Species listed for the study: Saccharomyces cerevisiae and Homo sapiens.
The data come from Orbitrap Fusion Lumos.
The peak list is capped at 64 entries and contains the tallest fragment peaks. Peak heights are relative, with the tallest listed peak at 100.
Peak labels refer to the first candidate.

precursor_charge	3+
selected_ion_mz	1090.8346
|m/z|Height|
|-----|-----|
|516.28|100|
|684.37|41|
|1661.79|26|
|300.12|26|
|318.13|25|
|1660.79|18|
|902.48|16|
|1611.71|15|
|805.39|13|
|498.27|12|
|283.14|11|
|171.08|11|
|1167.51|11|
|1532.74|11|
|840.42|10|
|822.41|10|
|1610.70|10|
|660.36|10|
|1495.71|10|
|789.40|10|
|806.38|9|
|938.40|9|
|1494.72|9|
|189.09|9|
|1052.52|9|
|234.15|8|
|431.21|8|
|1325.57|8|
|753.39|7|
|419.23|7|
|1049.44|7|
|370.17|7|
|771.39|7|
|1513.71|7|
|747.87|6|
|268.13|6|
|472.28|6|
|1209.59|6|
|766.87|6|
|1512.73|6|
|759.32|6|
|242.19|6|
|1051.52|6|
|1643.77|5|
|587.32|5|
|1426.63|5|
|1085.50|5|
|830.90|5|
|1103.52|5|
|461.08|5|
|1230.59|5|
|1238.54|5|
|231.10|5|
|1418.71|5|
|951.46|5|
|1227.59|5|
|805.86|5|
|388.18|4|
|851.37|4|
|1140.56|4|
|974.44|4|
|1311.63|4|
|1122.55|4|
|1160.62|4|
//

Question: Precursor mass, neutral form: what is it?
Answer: The neutral mass is 3269.482 Da, from (m/z − 1.00728) × 3.

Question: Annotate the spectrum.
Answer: 234.15 = y2; 419.23 = y4; 516.28 = y5; 587.32 = y6; 684.37 = y7; 851.37 = y8; 938.40 = y9; 1167.51 = y11; 1238.54 = y12; 1325.57 = y13; 1426.63 = y14; 1610.70 = y16; 805.86 = y16 2+; 189.09 = b2; 318.13 = b3; 431.21 = b4; 660.36 = b6; 789.40 = b7; 902.48 = b8; 1532.74 = b13; 766.87 = b13 2+; 1660.79 = b14; 830.90 = b14 2+; 498.27 = y5-H2O; 753.39 = y8-H3PO4; 840.42 = y9-H3PO4; 1049.44 = y10-NH3; 1140.56 = y12-H3PO4; 1227.59 = y13-H3PO4; 1512.73 = y16-H3PO4; 171.08 = b2-H2O; 300.12 = b3-H2O; 771.39 = b7-H2O; 1643.77 = b14-NH3; 231.10 = internal TE; 242.19 = internal LK; 283.14 = internal PGQ; 370.17 = internal PGQS; 388.18 = internal SATQ; 472.28 = internal TELK; 1513.71 = y16-H3PO4 isotope; 1611.71 = y16 isotope; 1661.79 = b14 isotope

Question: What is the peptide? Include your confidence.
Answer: {"STELKTEIKEEEDQPSTSATQSS[Phospho]PAPGQSK": "98%"}

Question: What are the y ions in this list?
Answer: y2, y4, y5, y6, y7, y8, y9, y11, y12, y13, y14 and y16.

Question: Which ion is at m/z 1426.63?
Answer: The signal at m/z 1426.63 corresponds to y14, namely the last 14 residues (TSATQSSPAPGQSK), charge 1+.

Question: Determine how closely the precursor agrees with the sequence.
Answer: Calculated m/z: 1090.8348; error: -0.1 ppm.